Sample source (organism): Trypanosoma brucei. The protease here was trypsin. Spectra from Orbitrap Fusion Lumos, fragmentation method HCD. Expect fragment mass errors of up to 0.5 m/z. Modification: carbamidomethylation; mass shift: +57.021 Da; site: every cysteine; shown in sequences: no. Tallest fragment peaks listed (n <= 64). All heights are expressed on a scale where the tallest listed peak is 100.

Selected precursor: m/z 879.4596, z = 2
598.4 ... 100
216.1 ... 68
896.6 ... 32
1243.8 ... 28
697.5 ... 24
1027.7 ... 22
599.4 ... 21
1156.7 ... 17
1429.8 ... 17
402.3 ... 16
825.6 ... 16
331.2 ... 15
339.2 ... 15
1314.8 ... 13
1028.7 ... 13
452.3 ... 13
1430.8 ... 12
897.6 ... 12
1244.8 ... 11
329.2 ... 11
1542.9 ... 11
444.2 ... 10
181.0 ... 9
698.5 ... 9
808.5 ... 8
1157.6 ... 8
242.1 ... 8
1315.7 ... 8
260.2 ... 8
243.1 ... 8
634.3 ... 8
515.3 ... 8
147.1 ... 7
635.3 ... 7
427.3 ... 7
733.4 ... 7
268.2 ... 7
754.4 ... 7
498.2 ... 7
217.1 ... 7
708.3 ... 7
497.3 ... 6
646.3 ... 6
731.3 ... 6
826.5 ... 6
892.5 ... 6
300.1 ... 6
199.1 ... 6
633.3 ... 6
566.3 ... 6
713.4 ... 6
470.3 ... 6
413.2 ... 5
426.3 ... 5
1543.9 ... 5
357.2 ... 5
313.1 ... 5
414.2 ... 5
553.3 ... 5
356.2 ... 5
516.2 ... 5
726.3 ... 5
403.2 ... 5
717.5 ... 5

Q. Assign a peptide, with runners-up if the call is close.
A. SQLDASEMAQVPVAALK
Est. probability: 0.99

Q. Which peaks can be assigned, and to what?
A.
y1 147.1
b2-17 199.1
b2 216.1
y2 260.2
b3 329.2
y3 331.2
y4 402.3
y4 13C 403.2
y8^2+ 413.2
b4-18 426.3
b4-17 427.3
b4 444.2
b5-18 497.3
b5-17 498.2
b5 515.3
y6 598.4
y6 13C 599.4
y7 697.5
y7 13C 698.5
b7-18 713.4
b7 731.3
y8-17 808.5
y8 825.6
y8 13C 826.5
y9 896.6
y9 13C 897.6
y10 1027.7
y10 13C 1028.7
y11 1156.7
y11 13C 1157.6
y12 1243.8
y12 13C 1244.8
y13 1314.8
y13 13C 1315.7
y14 1429.8
y14 13C 1430.8
y15 1542.9
y15 13C 1543.9

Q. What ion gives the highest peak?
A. m/z 598.4 represents y6, namely the last 6 residues (PVAALK), charge 1+.

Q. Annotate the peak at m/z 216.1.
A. The ion b2 gives the peak at m/z 216.1; it corresponds to the first 2 residues (SQ), charge 1+.

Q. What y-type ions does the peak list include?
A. y1, y2, y3, y4, y6, y7, y8, y9, y10, y11, y12, y13, y14 and y15.

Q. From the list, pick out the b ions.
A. b2, b3, b4, b5 and b7.